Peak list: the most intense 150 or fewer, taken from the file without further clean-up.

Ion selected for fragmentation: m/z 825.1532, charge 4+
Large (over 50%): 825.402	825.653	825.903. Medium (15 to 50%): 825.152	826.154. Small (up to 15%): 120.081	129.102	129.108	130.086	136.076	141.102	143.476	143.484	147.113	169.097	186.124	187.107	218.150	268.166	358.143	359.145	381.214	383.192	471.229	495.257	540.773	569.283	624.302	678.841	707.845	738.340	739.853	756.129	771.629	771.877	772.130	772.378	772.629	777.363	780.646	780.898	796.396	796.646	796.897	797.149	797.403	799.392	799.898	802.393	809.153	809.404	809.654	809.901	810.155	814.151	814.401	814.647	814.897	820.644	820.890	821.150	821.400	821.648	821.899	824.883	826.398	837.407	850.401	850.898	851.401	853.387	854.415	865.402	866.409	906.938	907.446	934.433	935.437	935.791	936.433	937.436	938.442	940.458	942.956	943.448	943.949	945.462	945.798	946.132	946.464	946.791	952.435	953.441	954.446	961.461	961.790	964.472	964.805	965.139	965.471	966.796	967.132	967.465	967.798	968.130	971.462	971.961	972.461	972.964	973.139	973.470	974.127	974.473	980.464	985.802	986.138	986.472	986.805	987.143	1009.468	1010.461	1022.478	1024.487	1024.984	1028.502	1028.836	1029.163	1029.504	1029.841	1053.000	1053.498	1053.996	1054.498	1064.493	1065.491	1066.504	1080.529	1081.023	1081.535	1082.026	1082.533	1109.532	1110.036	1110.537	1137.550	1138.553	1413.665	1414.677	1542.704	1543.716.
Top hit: DVK[Carbamidomethyl]PM[Oxidation]SQQFRDFFIEYLKDVNENYAK
Reliability: low, 45%
Alternative assignments: DVKPM[Oxidation]SQQFRD[Carbamidomethyl]FFIEYLKDVNENYAK - very low, 10%; DVKPM[Oxidation]SQQFRDFFIE[Carbamidomethyl]YLKDVNENYAK - very low, 10%
Neutral mass: 3296.584 Da
Peak labels (first sequence):
- 120.081: imm F
- 129.102: y1-H2O
- 130.086: y1-NH3
- 136.076: imm Y
- 147.113: y1
- 187.107: a2
- 218.150: y2
- 381.214: y3
- 383.192: b3-NH3
- 495.257: y4
- 540.773: y9++
- 624.302: y5
- 678.841: y11++
- 738.340: y6
- 771.629: y24++++
- 771.877: y24++++ iso1
- 772.130: y24++++ iso2
- 772.378: y24++++ iso3
- 796.396: y25++++
- 796.646: y25++++ iso1
- 796.897: y25++++ iso2
- 797.149: y25++++ iso3
- 809.153: prec-CH4SO++++
- 809.404: prec-CH4SO++++ iso1
- 809.654: prec-CH4SO++++ iso2
- 809.901: prec-CH4SO++++ iso3
- 820.644: prec-H2O++++
- 820.890: prec-NH3++++
- 825.152: prec++++
- 825.402: prec++++ iso1
- 825.653: prec++++ iso2
- 825.903: prec++++ iso3
- 837.407: y7
- 850.401: b13++
- 850.898: b13++ iso1
- 851.401: b13++ iso2
- 906.938: b14++
- 907.446: b14++ iso1
- 934.433: y22+++
- 952.435: y8
- 953.441: y8 iso1
- 954.446: y8 iso2
- 966.796: y23+++
- 967.132: y23+++ iso1
- 967.465: y23+++ iso2
- 967.798: y23+++ iso3
- 971.462: b15++
- 971.961: b15++ iso1
- 972.461: b15++ iso2
- 972.964: b15++ iso3
- 973.139: b23+++
- 973.470: b23+++ iso1
- 1028.502: y24+++
- 1028.836: y24+++ iso1
- 1029.163: y24+++ iso2
- 1029.504: y24+++ iso3
- 1053.000: b16++
- 1053.498: b16++ iso1
- 1053.996: b16++ iso2
- 1054.498: b16++ iso3
- 1080.529: y9
- 1081.535: y9 iso1
- 1082.533: y9 iso2
- 1109.532: b17++
- 1110.036: b17++ iso1
- 1110.537: b17++ iso2

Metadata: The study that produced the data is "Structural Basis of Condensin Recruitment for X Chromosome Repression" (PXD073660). Origin (species): Caenorhabditis elegans. Experimental condition: treatment: BS3 cross-linking; dose: 0.5 mM BS3; extract: in-gel trypsin digest of cross-linked bands. Proteolysis: trypsin. Measured on Orbitrap Ascend.